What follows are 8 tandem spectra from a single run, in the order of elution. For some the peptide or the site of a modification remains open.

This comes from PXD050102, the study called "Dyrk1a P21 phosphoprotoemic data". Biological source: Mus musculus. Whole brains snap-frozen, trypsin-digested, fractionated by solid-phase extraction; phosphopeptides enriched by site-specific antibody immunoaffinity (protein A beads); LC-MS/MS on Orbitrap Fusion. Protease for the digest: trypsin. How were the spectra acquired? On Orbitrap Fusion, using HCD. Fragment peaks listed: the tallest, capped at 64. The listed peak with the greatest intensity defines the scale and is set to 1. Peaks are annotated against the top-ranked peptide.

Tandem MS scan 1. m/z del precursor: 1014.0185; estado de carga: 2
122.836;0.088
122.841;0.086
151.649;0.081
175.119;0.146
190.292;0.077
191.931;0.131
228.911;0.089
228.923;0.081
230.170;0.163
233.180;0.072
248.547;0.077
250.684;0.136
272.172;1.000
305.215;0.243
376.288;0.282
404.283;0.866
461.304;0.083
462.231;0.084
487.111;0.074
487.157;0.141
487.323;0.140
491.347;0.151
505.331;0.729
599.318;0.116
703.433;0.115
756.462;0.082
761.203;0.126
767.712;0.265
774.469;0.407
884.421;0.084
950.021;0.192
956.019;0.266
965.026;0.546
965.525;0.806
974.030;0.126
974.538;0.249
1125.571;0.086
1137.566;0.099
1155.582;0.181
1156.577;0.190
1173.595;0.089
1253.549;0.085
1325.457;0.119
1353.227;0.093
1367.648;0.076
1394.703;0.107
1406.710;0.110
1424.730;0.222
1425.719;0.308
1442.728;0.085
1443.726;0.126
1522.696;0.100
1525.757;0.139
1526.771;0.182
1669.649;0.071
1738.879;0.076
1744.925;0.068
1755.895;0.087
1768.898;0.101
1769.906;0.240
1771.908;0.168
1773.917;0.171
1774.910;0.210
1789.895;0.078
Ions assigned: 175.12 = y1 +R, 272.17 = y2 +P, 1253.55 = y10, 1522.70 = y13 +PTA, 404.28 = b1 +[TMTpro]-V, 505.33 = b2 +T, 703.43 = b4 +PT, 774.47 = b5 +A, 1155.58 = y10-H3PO4, 1424.73 = y13-H3PO4, 1525.76 = y14-H3PO4, 487.32 = b2-H2O, 756.46 = b5-H2O, 376.29 = a1, 965.03 = parent-H3PO4²⁺, 599.32 = PPYLQ internal, 305.22 = tag ion, 965.53 = parent-H3PO4²⁺ 13C, 1156.58 = y10-H3PO4 13C, 1526.77 = y14-H3PO4 13C
Candidate: [TMTpro]-VTPTAPPYLQESS[Phospho]PR (confidence 0.65) or [TMTpro]-VTPTAPPYLQES[Phospho]SPR (confidence 0.05)
Observed mass: 2026.022 Da

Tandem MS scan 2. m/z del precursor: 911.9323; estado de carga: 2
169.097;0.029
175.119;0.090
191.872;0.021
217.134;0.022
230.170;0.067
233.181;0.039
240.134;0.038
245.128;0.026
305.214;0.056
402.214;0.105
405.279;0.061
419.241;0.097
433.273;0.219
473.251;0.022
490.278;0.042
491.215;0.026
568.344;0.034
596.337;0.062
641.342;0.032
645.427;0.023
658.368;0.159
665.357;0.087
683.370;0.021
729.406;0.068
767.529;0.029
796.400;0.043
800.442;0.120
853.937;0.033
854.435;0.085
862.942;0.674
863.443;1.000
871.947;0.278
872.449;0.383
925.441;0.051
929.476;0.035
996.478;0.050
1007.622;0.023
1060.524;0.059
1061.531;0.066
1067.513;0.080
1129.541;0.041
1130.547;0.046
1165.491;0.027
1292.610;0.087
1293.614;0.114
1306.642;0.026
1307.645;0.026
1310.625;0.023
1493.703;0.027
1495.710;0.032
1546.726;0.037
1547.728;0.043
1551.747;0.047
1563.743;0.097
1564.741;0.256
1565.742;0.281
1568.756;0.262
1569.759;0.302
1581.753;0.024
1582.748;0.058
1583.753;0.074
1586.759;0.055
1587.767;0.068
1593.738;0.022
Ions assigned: 175.12 = y1 +R, 419.24 = y3 +PF, 490.28 = y4 +A, 658.37 = y6 +PA, 729.41 = y7 +A, 800.44 = y8 +A, 1060.52 = y10 +ME, 433.27 = b1 +[TMTpro]-Q, 596.34 = b2 +Y, 1165.49 = b7, 402.21 = y3-NH3, 473.25 = y4-NH3, 641.34 = y6-NH3, 1129.54 = y11-H3PO4, 1292.61 = y12-H3PO4, 665.36 = b3-H3PO4, 796.40 = b4-H3PO4, 925.44 = b5-H3PO4, 996.48 = b6-H3PO4, 1067.51 = b7-H3PO4, 1306.64 = b10-H3PO4, 405.28 = a1, 568.34 = a2, 862.94 = parent-H3PO4²⁺, 240.13 = AAP internal, 305.21 = tag ion, 863.44 = parent-H3PO4²⁺ 13C, 1061.53 = y10 13C, 1130.55 = y11-H3PO4 13C, 1293.61 = y12-H3PO4 13C, 1307.65 = b10-H3PO4 13C
Candidate: [TMTpro]-QYS[Phospho]MEAAPAAPFR (confidence 0.99)
Modified residues: a TMTpro tag on the N-terminus and phosphorylation on S3 | Matched intensity: 56% | Source protein: Ras/Rap GTPase-activating protein SynGAP (Syngap1, F6SEU4) | Taxon: Mus musculus | Observed mass: 1821.850 Da

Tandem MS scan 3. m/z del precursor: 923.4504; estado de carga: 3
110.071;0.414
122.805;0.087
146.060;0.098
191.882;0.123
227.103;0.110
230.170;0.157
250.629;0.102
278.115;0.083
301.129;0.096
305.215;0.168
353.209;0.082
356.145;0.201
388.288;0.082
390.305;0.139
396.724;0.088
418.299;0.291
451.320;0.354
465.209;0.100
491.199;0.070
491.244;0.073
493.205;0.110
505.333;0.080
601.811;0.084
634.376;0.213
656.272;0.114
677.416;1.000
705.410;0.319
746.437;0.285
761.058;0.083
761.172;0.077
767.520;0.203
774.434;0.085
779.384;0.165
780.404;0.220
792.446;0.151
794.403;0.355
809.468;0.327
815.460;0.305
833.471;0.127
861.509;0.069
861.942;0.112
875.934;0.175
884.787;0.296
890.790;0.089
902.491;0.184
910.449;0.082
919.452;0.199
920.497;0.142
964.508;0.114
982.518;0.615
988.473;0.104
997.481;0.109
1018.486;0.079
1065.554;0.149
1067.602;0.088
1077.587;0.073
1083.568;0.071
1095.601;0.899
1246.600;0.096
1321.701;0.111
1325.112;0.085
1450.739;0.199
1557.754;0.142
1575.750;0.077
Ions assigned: 815.46 = b6, 1450.74 = b12, 794.40 = b13²⁺ +H, 997.48 = y9-NH3, 890.79 = parent-H3PO4³⁺, 110.07 = immonium H, 305.22 = tag ion
Candidate: [TMTpro]-SAAPPSPATTHQHS[Phospho]LEEPSNGIR (confidence 0.15) or [TMTpro]-SAAPPSPATTHQHSLEEPS[Phospho]NGIR (confidence 0.10) or [TMTpro]-RSASHPGSC[Carbamidomethyl]SSERS[Phospho]SC[Carbamidomethyl]SIK[TMTpro] (confidence 0.10)
Observed mass: 2767.329 Da

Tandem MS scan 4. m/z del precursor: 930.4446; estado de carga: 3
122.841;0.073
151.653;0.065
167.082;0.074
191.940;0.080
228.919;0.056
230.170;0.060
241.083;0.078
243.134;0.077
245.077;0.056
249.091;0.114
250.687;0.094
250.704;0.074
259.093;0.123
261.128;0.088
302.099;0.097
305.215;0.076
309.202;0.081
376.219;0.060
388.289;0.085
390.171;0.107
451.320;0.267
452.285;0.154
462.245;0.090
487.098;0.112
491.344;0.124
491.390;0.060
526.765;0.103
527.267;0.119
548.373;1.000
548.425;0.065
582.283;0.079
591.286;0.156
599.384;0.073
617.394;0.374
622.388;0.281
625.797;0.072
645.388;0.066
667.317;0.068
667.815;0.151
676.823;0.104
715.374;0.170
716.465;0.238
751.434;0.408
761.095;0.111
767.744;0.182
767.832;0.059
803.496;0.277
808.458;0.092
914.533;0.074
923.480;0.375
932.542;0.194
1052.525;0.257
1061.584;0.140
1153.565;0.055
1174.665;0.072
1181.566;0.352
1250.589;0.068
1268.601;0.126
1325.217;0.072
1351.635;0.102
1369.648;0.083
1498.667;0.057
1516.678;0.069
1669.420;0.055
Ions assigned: 451.32 = y1 +K[TMTpro], 548.37 = y2 +P, 715.37 = y3 +S[Phospho], 452.29 = b1 +[TMTpro]-F, 622.39 = b3 +GL, 751.43 = b4 +E, 808.46 = b5 +G, 923.48 = b6 +D, 1052.53 = b7 +E, 1181.57 = b8 +E, 1268.60 = b9 +S, 1369.65 = b10 +T, 1516.68 = b11 +M[Oxidation], 617.39 = y3-H3PO4, 309.20 = y3-H3PO4²⁺, 716.47 = y4-H3PO4, 803.50 = y5-H3PO4, 932.54 = y6-H3PO4, 1061.58 = y7-H3PO4, 1174.67 = y8-H3PO4, 1250.59 = b9-H2O, 1351.64 = b10-H2O, 1498.67 = b11-H2O, 241.08 = EE-H2O internal, 243.13 = LE internal, 245.08 = DE internal, 249.09 = TM[Oxidation] internal, 259.09 = EE internal, 261.13 = M[Oxidation]L internal, 302.10 = EGD internal, 390.17 = M[Oxidation]LE internal, 305.22 = tag ion
Candidate: [TMTpro]-FGLEGDEESTM[Oxidation]LEESVS[Phospho]PK[TMTpro] picked at isotope +1 (confidence 0.99)
Modified residues: a TMTpro tag on the N-terminus, oxidation on M11, phosphorylation on S17 and a TMTpro tag on K19 | Matched intensity: 69% | Source protein: Talin-2 (Tln2, Q71LX4) | Taxon: Mus musculus | Observed mass: 2788.312 Da (M+1 peak)

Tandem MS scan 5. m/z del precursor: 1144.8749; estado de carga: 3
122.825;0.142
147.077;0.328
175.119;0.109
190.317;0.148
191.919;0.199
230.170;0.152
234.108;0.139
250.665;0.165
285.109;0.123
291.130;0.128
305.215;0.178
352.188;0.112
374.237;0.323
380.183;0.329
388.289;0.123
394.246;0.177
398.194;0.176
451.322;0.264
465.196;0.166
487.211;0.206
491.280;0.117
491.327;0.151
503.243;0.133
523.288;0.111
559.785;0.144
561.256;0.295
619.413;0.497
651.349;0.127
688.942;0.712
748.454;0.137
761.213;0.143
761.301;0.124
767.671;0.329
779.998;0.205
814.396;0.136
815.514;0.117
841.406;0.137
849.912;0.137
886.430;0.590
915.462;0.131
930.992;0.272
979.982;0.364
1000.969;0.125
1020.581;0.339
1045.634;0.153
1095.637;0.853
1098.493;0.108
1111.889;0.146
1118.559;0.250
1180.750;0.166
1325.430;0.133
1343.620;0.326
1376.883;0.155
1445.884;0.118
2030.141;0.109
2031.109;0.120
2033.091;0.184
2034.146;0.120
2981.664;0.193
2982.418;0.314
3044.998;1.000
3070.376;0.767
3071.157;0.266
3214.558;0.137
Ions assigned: 147.08 = y1 +Q, 234.11 = y2 +S, 291.13 = y3 +G, 465.20 = y5 +SS, 886.43 = y10, 1343.62 = y15, 503.24 = b6²⁺, 1118.56 = b7 +L, 559.79 = b7²⁺, 915.46 = b14²⁺, 979.98 = b15²⁺ +E, 561.26 = y6-NH3, 1020.58 = b7-H3PO4, 814.40 = b12-H2O²⁺, 849.91 = b13-H2O²⁺, 930.99 = b15-H3PO4²⁺, 305.22 = tag ion
Candidate: [TMTpro]-S[Phospho]PEHLGLPQSQSALEMPN[Deamidated]GSTPGGPISSGSQ (confidence 0.80) or [TMTpro]-S[Phospho]PEHLGLPQSQSALEMPNGSTPGGPISSGSQ picked at isotope +1 (confidence 0.05)
Source protein: Serine/threonine-protein phosphatase 6 regulatory subunit 1 (Ppp6r1, Q7TSI3) | Taxon: Mus musculus | Observed mass: 3431.603 Da

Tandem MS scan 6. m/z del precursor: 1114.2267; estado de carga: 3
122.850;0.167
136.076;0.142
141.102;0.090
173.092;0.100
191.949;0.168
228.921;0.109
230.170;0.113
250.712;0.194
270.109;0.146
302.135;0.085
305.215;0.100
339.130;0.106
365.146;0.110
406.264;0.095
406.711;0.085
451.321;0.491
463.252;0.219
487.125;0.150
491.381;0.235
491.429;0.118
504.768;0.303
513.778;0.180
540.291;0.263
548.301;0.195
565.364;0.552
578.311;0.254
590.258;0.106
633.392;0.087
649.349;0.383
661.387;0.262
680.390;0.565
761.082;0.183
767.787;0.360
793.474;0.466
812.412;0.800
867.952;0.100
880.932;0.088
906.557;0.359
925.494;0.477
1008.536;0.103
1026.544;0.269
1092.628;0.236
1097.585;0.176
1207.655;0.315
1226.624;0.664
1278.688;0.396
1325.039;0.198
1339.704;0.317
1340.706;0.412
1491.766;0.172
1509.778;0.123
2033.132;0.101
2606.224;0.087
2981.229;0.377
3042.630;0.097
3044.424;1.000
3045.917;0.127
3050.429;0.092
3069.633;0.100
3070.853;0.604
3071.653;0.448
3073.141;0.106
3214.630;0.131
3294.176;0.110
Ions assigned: 451.32 = y1 +K[TMTpro], 565.36 = y2 +N, 680.39 = y3 +D, 793.47 = y4 +L, 906.56 = y5 +I, 1092.63 = y7 +GE, 1207.66 = y8 +D, 1278.69 = y9 +A, 406.26 = b1 +[TMTpro]-T, 578.31 = b3 +GN[Deamidated], 649.35 = b4 +A, 270.11 = PDG internal, 302.14 = TAE internal, 487.13 = GN[Deamidated]AY[Phospho] internal, 136.08 = immonium Y, 305.22 = tag ion
Candidate: [TMTpro]-TGN[Deamidated]AY[Phospho]LTAELSTPDGSVADGEILDNK[TMTpro] (confidence 0.90)
Modified residues: a TMTpro tag on the N-terminus, deamidation on N3, phosphorylation on Y5 and a TMTpro tag on K26 | Matched intensity: 30% | Observed mass: 3339.658 Da

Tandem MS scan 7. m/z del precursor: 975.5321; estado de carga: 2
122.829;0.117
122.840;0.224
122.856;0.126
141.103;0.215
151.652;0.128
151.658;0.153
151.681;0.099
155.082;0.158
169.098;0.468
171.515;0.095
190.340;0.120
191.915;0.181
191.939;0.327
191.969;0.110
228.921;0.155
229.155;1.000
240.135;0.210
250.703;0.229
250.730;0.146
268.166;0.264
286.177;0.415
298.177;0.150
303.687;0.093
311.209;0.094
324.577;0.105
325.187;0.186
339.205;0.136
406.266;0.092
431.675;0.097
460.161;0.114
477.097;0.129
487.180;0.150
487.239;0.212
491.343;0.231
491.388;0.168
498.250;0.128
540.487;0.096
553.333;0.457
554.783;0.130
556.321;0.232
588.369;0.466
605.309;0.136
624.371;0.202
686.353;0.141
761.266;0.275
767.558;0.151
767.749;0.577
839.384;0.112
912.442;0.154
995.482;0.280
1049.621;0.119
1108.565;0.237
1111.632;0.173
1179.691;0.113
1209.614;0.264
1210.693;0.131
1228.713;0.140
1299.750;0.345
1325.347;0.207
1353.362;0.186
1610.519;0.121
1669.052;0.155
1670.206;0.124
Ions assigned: 229.16 = y2 +PL, 286.18 = y3 +G, 553.33 = y6 +PAV, 624.37 = y7 +A, 406.27 = b1 +[TMTpro]-T, 686.35 = b3 +LS[Phospho], 912.44 = b5 +PE, 268.17 = y3-H2O, 588.37 = b3-H3PO4, 995.48 = b6-H2O, 1108.57 = b7-H2O, 1209.61 = b8-H2O, 1228.71 = b9-H3PO4, 1299.75 = b10-H3PO4, 491.34 = a2, 240.14 = APA internal, 325.19 = PAVG internal, 339.21 = VAPA internal
Candidate: [TMTpro]-TLS[Phospho]PETITVAPAVGPL (confidence 0.90)
Modified residues: a TMTpro tag on the N-terminus and phosphorylation on S3 | Matched intensity: 41% | Source protein: Serine/threonine-protein kinase WNK1 (Wnk1, P83741) | Taxon: Mus musculus | Observed mass: 1949.050 Da | Cleavage: one end was not made by the enzyme

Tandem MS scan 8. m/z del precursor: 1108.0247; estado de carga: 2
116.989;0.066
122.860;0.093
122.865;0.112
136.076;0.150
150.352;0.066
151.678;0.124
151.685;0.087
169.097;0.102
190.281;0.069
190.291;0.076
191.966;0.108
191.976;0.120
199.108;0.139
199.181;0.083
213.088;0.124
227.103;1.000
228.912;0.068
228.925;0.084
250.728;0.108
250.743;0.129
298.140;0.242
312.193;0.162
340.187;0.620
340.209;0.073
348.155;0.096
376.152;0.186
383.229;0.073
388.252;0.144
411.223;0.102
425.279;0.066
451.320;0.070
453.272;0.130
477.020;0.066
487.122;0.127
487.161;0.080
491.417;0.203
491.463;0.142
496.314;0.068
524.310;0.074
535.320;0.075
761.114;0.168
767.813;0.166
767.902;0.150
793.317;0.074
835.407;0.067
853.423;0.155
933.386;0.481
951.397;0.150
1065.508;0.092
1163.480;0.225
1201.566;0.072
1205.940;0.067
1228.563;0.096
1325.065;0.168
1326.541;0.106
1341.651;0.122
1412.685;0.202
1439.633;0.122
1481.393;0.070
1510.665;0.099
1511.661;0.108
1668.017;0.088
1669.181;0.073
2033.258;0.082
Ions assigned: 951.40 = b5, 1163.48 = b7 +PD, 1326.54 = b8 +Y, 1439.63 = b9 +I, 1510.67 = b10 +A, 535.32 = b2-H3PO4, 853.42 = b5-H3PO4, 933.39 = b5-H2O, 1065.51 = b7-H3PO4, 1228.56 = b8-H3PO4, 1341.65 = b9-H3PO4, 1412.69 = b10-H3PO4, 298.14 = APE internal, 340.19 = PEI internal, 376.15 = PDY internal, 411.22 = IAPE internal, 453.27 = PEII internal, 524.31 = PEIIA internal, 136.08 = immonium Y, 1511.66 = b10 13C
Candidate: [TMTpro]-T[Phospho]FC[Carbamidomethyl]GTPDYIAPEIIAY (confidence 0.85)
Modified residues: a TMTpro tag on the N-terminus, phosphorylation on T1 and carbamidomethylation on C3 | Matched intensity: 40% | Observed mass: 2214.035 Da | Cleavage: one end was not made by the enzyme